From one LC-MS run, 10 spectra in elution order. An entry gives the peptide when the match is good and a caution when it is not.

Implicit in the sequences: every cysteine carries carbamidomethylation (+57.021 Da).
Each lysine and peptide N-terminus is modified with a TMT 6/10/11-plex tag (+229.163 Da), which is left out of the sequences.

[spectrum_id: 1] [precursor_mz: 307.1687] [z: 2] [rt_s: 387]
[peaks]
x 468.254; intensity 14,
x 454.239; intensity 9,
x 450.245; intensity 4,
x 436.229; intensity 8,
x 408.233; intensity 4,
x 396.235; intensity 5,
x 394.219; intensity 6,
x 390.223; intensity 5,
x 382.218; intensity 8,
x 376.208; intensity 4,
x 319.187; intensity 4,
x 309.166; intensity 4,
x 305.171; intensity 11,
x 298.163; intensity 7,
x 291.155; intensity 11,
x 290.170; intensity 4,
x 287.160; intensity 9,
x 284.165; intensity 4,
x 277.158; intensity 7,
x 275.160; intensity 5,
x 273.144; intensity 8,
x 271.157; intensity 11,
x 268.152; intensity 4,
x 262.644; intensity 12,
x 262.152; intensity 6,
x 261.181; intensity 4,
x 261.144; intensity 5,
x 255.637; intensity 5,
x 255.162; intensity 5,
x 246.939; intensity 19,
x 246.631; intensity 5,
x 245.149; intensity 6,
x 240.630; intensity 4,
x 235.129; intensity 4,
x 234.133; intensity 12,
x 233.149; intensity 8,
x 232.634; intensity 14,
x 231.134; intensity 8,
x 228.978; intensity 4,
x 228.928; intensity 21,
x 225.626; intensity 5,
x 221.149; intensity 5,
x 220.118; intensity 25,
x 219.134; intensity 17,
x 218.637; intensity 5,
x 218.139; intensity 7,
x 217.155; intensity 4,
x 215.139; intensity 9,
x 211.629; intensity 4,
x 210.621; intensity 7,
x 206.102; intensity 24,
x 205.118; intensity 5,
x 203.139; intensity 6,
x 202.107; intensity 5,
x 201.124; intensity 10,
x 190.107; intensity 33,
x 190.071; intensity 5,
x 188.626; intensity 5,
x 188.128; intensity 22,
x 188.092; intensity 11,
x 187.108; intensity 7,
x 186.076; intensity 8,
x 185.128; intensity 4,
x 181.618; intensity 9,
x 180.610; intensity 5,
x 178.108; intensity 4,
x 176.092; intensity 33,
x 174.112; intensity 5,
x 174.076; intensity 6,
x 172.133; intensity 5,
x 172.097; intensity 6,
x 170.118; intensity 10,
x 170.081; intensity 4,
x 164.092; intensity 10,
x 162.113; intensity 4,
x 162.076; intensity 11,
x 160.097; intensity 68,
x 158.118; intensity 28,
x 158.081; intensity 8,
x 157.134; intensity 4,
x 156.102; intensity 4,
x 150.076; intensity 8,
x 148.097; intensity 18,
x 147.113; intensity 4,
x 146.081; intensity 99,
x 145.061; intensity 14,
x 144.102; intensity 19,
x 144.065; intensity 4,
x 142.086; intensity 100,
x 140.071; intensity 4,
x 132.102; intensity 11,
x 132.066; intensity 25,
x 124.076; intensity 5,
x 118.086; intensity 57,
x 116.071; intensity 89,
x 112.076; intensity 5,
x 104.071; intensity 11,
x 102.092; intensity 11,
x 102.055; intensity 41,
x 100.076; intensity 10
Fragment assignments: no assignments
Potential peptides: no confident match

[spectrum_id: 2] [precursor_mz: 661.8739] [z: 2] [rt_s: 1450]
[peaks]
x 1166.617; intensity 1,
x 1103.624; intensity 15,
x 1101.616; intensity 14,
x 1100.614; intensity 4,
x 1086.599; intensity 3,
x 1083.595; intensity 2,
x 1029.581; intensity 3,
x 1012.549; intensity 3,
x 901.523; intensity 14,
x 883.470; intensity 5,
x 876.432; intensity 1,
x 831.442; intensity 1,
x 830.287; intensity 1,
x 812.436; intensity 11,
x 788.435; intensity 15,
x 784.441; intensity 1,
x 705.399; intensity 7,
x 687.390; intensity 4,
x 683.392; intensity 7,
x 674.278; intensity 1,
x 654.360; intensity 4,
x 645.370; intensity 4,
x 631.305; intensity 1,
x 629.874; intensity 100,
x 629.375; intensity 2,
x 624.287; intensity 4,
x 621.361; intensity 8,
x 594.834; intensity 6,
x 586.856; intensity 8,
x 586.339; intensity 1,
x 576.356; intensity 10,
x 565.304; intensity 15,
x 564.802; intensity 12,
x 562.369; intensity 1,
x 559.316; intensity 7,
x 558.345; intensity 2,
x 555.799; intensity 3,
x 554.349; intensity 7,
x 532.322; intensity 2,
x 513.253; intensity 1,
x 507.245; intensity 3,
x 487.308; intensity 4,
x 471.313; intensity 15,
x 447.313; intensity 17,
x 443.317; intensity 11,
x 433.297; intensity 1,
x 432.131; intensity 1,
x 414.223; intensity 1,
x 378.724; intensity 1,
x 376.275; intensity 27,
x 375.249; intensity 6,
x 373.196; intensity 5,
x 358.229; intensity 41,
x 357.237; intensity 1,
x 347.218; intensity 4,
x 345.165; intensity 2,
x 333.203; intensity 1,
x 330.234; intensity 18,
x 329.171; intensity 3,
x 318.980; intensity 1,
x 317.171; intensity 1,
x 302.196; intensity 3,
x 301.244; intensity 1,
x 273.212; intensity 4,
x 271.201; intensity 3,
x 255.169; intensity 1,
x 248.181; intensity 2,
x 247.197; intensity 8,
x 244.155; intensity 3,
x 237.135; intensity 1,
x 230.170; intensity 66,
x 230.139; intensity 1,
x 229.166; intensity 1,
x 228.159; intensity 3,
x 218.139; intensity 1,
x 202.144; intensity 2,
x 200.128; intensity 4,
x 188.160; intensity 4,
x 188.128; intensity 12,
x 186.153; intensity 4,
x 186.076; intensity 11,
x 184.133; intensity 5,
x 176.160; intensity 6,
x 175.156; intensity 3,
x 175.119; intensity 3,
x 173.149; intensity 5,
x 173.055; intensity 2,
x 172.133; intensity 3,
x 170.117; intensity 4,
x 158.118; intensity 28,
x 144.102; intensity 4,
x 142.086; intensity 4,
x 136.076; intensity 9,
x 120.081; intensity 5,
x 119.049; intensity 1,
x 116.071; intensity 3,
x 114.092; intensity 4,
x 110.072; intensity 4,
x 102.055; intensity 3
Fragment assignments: 629.874 -> precursor-64^2; 230.170 -> tag ion; 358.229 -> b1; 376.275 -> y1; 330.234 -> a1; 447.313 -> y2; 471.313 -> b2; 788.435 -> y5-64; 901.523 -> y6-64; 812.436 -> b5-64; 443.317 -> a2; 576.356 -> y3; 705.399 -> y4; 683.392 -> b4-64; 554.349 -> b3-64; 883.470 -> b6-64; 687.390 -> y4-18; 102.055 -> immonium E; 558.345 -> y3-18; 876.432 -> b5
Potential peptides: {"QLM[Oxidation]EEAK": 0.90}
Molecular formula: C51[13C]8H101N11[15N]2O18S
Bonds covered: 6 of 6
Protein match: Proline-rich protein 33 (Prr33, Q8C494)

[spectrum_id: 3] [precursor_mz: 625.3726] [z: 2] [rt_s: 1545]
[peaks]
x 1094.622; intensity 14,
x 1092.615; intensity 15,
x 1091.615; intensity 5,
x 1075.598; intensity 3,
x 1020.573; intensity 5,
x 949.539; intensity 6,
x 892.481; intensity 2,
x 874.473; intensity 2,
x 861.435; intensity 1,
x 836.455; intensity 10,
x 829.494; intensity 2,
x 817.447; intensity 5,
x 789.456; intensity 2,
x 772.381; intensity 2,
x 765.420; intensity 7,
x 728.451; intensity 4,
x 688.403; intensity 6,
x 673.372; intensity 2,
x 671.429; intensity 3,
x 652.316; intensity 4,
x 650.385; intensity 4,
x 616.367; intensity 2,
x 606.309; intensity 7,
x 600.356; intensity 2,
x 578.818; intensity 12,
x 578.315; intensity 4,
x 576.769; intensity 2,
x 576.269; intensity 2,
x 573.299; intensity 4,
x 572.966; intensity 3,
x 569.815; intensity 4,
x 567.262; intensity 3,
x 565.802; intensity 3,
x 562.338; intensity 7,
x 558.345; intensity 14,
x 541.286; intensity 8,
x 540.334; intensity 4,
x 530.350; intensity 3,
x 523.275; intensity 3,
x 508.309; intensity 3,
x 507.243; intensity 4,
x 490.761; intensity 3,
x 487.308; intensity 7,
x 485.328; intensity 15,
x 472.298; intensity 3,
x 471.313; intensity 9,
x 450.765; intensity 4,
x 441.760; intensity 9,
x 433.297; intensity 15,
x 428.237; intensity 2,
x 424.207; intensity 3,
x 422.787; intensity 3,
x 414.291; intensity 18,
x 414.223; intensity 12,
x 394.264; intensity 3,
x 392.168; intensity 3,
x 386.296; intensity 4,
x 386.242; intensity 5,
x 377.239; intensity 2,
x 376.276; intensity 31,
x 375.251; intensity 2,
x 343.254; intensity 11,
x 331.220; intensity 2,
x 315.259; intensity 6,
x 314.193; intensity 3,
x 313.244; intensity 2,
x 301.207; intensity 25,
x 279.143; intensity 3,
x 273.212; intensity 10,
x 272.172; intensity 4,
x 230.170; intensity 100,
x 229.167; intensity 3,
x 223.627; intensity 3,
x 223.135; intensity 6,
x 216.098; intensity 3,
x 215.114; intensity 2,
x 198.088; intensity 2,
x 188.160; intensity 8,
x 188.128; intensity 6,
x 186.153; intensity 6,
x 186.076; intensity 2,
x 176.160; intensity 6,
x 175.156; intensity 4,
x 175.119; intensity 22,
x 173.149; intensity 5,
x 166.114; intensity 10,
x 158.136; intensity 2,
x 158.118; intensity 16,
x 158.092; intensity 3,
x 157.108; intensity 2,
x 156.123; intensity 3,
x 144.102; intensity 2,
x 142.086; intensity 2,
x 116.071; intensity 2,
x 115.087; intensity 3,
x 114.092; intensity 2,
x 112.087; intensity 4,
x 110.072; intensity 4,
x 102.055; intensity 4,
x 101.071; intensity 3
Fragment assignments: 230.170 -> tag ion; 301.207 -> b1; 175.119 -> y1; 414.291 -> b2; 485.328 -> b3; 273.212 -> a1; 836.455 -> y6; 949.539 -> y7; 386.296 -> a2; 650.385 -> y4; 112.087 -> immonium R-17; 314.193 -> y2-17; 158.092 -> y1-17; 616.367 -> precursor-18^2; 600.356 -> b4; 331.220 -> y2; 157.108 -> y1-18
Potential peptides: {"ALADRYRR": 0.65, "none of these": 0.35}

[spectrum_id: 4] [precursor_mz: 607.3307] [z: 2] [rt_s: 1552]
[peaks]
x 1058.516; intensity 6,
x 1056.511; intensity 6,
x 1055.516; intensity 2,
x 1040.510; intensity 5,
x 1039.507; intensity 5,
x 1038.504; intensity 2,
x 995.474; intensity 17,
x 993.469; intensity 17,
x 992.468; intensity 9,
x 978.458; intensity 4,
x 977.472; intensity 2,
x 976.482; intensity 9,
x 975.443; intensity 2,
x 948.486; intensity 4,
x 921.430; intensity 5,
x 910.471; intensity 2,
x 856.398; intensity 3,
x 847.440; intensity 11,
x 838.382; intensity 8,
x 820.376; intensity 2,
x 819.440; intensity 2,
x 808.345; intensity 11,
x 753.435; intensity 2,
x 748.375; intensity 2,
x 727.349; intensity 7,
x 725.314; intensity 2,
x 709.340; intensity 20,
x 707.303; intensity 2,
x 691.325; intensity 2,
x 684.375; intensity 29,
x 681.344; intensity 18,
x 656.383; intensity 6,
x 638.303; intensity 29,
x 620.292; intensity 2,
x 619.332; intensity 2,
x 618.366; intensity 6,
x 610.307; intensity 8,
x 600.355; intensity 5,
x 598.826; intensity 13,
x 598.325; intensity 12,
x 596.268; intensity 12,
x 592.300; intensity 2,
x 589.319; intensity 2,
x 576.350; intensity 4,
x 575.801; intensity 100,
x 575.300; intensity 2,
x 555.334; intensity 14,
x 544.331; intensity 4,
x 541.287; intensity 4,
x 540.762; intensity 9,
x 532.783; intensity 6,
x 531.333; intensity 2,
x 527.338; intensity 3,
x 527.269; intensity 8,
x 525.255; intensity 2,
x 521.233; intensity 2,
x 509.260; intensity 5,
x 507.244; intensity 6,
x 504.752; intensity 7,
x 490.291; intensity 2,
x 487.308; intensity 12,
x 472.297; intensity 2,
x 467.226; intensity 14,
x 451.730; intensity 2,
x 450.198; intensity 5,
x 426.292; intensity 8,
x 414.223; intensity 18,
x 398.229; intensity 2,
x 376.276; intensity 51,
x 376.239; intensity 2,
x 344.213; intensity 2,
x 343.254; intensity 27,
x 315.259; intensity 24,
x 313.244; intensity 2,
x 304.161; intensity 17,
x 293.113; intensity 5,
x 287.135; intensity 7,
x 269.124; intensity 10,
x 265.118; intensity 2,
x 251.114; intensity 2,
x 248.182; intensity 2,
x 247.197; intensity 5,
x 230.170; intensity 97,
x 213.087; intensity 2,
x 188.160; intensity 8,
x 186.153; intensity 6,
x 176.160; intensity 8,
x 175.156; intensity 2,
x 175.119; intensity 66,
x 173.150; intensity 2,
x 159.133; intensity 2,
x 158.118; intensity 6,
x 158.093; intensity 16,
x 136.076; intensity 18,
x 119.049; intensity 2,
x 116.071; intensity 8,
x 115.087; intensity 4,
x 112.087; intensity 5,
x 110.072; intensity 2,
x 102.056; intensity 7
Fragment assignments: no assignments
Potential peptides: unassigned
Several fragments fit a peptide of similar m/z: ISTSYEER (2+), giving 175.119 -> y1; 304.161 -> y2; 531.333 -> b3; 596.268 -> y4; 618.366 -> b4; 910.471 -> b6; 1039.507 -> b7

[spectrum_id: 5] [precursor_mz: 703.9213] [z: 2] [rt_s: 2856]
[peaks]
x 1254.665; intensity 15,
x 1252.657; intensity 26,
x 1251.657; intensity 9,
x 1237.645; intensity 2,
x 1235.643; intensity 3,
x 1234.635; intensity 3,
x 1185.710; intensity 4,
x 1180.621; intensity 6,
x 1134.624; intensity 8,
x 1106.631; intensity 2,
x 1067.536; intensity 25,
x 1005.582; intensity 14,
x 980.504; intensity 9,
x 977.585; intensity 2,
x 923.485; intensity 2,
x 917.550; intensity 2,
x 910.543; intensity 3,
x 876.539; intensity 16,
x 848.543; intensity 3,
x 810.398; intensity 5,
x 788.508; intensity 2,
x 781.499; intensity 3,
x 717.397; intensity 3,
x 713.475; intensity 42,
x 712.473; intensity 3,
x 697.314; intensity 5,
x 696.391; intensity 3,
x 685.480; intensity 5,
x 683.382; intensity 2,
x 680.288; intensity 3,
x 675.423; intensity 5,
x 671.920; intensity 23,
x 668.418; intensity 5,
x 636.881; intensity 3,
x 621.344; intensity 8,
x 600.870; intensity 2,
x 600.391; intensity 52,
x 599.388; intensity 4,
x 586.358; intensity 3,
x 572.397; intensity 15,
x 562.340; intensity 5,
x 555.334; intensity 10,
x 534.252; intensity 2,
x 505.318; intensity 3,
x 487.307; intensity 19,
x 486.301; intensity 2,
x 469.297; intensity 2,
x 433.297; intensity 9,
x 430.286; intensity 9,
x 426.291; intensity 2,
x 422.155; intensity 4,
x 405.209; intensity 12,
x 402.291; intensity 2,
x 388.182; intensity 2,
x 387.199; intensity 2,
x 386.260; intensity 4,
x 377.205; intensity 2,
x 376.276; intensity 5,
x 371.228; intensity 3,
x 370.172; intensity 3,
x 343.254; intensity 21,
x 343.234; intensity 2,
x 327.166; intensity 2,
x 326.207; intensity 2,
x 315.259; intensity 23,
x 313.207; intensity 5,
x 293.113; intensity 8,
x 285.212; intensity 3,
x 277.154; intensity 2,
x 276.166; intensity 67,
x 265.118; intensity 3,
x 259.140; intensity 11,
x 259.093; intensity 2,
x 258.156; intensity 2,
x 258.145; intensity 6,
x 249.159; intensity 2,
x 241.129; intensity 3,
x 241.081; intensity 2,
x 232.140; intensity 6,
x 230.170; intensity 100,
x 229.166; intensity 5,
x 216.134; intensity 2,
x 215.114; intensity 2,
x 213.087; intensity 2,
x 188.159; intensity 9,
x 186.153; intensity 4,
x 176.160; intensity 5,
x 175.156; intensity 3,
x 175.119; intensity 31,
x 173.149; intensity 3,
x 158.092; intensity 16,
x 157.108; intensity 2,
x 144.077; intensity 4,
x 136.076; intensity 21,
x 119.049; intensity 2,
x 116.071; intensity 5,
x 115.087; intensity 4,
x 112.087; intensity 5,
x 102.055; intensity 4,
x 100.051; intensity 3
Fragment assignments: 230.170 -> tag ion; 671.920 -> precursor-64^2; 555.334 -> b3-64; 433.297 -> y2; 675.423 -> y4; 376.276 -> y1; 668.418 -> b4-64; 562.340 -> y3; 102.055 -> immonium E; 910.543 -> b6-64; 781.499 -> b5-64; 788.508 -> y5; 426.291 -> b2-64; 917.550 -> y6; 377.205 -> b1
Potential peptides: {"M[Oxidation]LEILEGK": 0.90}
Molecular formula: C57[13C]8H113N11[15N]2O18S
Bonds covered: 7 of 7
Protein match: Eukaryotic translation initiation factor 4 gamma 2 (Eif4g2, Q62448)

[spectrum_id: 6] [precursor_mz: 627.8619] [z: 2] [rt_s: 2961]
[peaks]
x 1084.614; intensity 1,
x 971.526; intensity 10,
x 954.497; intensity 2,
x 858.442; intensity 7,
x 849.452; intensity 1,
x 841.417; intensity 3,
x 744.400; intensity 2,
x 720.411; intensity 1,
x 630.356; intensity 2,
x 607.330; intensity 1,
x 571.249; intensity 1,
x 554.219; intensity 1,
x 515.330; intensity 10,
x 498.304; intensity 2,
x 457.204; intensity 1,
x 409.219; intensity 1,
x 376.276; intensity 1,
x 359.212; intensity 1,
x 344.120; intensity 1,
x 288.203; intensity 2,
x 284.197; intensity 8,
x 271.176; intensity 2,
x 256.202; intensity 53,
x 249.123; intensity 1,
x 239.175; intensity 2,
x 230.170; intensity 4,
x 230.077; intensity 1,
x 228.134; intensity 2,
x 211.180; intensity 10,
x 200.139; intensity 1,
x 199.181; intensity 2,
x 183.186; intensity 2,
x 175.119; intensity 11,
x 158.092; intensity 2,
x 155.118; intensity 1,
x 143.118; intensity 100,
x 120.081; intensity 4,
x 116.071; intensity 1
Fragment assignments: 515.330 -> b3; 120.081 -> immonium F; 841.417 -> y6; 954.497 -> y7; 158.092 -> y1-17; 630.356 -> b4
Potential peptides: {"ALTDFFRR": 0.90}
Molecular formula: C55[13C]4H92N15[15N]O14
Bonds covered: 4 of 7
Protein match: Grancalcin (Gca, Q8VC88)

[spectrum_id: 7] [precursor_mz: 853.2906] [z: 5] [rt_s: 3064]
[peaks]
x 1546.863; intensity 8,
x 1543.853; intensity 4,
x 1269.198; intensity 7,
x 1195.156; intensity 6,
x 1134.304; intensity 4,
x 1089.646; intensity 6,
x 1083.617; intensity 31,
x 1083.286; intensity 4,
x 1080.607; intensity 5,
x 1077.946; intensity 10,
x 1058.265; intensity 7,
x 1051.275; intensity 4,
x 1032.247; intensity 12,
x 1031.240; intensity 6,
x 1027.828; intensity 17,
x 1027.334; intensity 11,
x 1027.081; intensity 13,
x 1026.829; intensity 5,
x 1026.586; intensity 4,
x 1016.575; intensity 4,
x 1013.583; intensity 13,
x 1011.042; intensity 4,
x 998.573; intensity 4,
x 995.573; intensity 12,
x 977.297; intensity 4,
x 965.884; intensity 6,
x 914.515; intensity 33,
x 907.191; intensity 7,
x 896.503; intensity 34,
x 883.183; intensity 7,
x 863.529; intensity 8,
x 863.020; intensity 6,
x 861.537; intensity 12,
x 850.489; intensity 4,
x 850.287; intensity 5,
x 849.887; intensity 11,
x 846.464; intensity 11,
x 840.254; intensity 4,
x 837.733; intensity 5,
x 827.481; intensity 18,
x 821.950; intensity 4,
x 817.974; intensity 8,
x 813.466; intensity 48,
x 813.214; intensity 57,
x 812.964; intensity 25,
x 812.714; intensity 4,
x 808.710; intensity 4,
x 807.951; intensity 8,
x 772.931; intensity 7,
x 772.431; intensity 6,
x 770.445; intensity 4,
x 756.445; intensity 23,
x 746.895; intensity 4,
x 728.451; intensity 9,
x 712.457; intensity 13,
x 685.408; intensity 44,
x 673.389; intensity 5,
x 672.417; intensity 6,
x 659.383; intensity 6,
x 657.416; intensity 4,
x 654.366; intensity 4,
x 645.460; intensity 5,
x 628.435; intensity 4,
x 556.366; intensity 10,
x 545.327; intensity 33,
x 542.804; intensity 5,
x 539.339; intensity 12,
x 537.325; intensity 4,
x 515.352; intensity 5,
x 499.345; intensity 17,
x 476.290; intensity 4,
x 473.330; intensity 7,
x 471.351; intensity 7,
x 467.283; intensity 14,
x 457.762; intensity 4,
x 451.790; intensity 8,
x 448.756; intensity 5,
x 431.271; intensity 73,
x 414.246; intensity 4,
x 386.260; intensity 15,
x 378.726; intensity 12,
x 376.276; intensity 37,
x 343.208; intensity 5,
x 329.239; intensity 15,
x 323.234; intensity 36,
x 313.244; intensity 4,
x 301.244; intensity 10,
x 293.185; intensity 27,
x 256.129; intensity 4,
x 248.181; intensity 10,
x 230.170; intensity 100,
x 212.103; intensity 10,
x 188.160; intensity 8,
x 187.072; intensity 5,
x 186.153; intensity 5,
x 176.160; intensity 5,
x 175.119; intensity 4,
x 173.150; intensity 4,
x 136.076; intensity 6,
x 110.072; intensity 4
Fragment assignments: no assignments
Potential peptides: no peptide assigned

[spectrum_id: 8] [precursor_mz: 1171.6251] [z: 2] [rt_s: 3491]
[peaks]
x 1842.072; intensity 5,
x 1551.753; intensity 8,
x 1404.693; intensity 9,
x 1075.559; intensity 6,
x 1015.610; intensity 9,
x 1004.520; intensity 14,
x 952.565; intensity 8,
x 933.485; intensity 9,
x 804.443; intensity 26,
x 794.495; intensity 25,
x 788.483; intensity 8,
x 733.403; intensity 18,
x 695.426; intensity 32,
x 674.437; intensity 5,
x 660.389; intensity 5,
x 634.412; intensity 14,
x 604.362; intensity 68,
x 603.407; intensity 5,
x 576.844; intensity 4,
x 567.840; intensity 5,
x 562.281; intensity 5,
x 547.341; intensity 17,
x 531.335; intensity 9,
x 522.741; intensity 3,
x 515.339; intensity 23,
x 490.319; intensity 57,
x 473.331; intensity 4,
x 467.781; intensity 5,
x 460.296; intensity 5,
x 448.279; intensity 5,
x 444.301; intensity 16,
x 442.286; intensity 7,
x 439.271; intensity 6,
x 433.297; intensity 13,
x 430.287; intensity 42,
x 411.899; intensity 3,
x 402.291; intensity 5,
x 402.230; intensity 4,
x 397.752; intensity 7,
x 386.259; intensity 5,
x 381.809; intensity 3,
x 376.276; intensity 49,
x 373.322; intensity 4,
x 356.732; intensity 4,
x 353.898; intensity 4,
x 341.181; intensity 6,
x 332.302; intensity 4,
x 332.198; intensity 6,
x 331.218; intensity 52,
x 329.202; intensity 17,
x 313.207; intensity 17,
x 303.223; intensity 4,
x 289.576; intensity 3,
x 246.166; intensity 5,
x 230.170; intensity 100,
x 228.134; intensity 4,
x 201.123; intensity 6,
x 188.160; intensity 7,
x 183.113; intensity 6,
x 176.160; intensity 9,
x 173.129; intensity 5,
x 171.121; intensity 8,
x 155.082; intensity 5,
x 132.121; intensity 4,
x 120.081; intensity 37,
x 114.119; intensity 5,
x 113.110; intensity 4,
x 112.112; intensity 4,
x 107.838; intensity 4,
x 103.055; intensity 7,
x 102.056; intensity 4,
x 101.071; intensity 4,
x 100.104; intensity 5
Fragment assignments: no assignments
Potential peptides: no reliable match

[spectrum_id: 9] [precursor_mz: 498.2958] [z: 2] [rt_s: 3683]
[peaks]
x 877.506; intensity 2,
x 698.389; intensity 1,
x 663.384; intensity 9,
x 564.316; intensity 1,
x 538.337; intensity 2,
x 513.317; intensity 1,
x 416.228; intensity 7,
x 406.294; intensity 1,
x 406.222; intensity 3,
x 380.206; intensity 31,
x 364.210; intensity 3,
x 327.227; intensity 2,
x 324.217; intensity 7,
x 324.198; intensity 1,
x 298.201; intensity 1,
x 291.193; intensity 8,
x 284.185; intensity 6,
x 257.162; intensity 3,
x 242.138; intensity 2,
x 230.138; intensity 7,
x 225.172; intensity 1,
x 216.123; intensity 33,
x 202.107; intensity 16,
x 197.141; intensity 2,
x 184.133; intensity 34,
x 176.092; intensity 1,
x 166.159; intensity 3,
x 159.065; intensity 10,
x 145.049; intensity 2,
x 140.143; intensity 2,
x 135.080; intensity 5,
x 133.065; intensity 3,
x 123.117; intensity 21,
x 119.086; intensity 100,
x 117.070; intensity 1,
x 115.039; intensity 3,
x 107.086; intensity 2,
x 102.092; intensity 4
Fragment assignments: no assignments
Potential peptides: not identified

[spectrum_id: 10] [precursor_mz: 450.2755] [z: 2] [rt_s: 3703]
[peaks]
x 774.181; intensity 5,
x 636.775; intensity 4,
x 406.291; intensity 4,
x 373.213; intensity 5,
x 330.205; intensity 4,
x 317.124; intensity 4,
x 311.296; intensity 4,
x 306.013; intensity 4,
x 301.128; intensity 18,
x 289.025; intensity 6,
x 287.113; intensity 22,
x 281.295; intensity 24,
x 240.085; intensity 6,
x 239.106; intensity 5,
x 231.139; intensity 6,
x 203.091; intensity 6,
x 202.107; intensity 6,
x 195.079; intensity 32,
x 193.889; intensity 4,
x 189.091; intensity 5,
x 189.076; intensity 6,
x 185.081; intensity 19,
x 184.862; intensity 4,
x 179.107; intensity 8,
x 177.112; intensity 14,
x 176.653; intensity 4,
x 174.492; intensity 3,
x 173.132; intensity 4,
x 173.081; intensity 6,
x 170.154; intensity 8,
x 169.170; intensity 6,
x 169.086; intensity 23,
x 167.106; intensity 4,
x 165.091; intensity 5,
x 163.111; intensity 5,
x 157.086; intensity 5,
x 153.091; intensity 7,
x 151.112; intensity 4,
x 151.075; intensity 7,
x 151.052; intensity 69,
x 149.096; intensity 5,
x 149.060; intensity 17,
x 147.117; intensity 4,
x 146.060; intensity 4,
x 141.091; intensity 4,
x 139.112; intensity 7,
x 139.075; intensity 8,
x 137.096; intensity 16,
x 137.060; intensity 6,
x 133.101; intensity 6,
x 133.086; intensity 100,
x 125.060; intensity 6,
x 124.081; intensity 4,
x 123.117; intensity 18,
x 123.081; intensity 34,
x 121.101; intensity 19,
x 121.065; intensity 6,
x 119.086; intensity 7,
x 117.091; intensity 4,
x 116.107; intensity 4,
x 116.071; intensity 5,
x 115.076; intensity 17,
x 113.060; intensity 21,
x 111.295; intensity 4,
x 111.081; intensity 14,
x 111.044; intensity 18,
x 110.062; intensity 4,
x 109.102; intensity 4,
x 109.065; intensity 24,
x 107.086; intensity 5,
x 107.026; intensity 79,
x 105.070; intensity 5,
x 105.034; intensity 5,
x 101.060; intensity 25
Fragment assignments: no assignments
Potential peptides: no confident match

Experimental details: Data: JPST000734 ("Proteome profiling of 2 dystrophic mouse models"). The sample originates from Mus musculus. The sample: strain: C57BL/6 background; material: tibialis anterior muscle; health: mixed: healthy and Duchenne muscular dystrophy models; multiplexed genotypes: wild type, mdx, mdx52 (3 mice each); fraction: IEF fraction 53. Protease for the digest: trypsin. Fragment spectra were generated by HCD and measured on Q Exactive.